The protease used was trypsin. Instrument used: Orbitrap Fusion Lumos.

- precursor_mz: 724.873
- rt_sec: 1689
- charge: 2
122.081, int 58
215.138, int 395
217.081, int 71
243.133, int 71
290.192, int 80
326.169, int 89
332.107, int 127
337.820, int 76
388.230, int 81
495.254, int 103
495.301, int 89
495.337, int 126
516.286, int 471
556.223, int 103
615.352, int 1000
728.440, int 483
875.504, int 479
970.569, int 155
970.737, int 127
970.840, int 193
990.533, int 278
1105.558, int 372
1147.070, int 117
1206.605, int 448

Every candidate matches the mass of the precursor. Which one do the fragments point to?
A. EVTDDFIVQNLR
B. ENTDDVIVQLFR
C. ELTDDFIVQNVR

C
The b and y ion matches total 0 for A, 1 for B and 9 for C.

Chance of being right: 0.99
Peak identities: a2 = 215.138, int. TD = 217.081, b2 = 243.133, b3-H2O = 326.169, int. TDD = 332.107, y3 = 388.230, y4 = 516.286, b5-H2O = 556.223, y5 = 615.352, y6 = 728.440, y7 = 875.504, y8 = 990.533, y9 = 1105.558, y10 = 1206.605